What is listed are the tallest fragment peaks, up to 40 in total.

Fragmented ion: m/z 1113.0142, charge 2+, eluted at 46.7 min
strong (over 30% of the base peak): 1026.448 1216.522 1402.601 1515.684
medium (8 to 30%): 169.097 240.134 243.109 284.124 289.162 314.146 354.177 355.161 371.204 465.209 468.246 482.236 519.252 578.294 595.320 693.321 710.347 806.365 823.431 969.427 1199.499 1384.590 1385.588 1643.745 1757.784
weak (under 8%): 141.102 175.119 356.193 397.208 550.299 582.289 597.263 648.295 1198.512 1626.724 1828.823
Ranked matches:
1. IDPAANQIWW(kyn)GYGTETENR: fairly confident
Mods: oxidation to kynurenine on W10
Mass error: -2.1 ppm
Measured neutral mass: 2224.014 Da
Stretches of unproven order: I1-A4, G13-T14, T16-E17
Ion assignments: y11+ (1402.60); y9+ (1026.45); y10+ (1216.52); y12+ (1515.68); y7+ (806.37); internal-PAANQ (482.24); y10-NH3+ (1199.50); b7+ (710.35); internal-PA (169.10); internal-PAA (240.13); y4+ (519.25); internal-PAAN (354.18); y2+ (289.16); y8+ (969.43); y14+ (1757.78); internal-PAANQI (595.32); y11-NH3+ (1385.59); y11-H2O+ (1384.59); internal-NQ (243.11); b7-NH3+ (693.32); internal-DPA (284.12); b8+ (823.43); y13+ (1643.75); b5+ (468.25); internal-DPAA (355.16); internal-ANQ (314.15); y10-H2O+ (1198.51); internal-NQI (356.19); b6+ (582.29); internal-PA-CO (141.10); y1+ (175.12); y15+ (1828.82); y5+ (648.30); y13-NH3+ (1626.72); b4+ (397.21)

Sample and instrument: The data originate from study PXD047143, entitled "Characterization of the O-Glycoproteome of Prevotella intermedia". In terms of species, the sample is from Prevotella intermedia ATCC 25611 = DSM 20706. Sample conditions: strain: ATCC 25611. Proteins were proteolysed with trypsin. Spectrometer: Orbitrap Fusion Lumos.